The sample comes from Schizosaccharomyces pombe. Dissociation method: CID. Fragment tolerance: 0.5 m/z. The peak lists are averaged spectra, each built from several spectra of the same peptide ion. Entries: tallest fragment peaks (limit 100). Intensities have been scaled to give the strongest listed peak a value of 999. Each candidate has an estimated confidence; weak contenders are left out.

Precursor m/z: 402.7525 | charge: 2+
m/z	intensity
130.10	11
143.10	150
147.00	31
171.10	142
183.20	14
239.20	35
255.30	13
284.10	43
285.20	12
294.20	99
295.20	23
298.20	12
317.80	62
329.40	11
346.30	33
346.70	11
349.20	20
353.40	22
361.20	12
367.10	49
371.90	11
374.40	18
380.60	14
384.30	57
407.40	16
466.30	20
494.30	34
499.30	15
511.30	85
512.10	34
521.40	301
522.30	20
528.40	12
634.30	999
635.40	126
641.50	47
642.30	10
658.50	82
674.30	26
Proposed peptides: {"GLINLFK": "99%"}
PTMs: none
Elemental formula: C39H65N9O9
Share of listed intensity explained: 81%
Bonds covered: 4 of 6
From protein: Glucose-6-phosphate isomerase (pgi1, P78917)
Species: Schizosaccharomyces pombe
What each peak is: 634.30 y5; 521.40 y4; 143.10 a2; 171.10 b2; 635.40 y5 isotope; 294.20 y2; 511.30 b5; 658.50 b6; 317.80 y5²⁺; 641.50 b6-NH3; 284.10 b3; 494.30 b5-NH3; 147.00 y1; 522.30 y4 isotope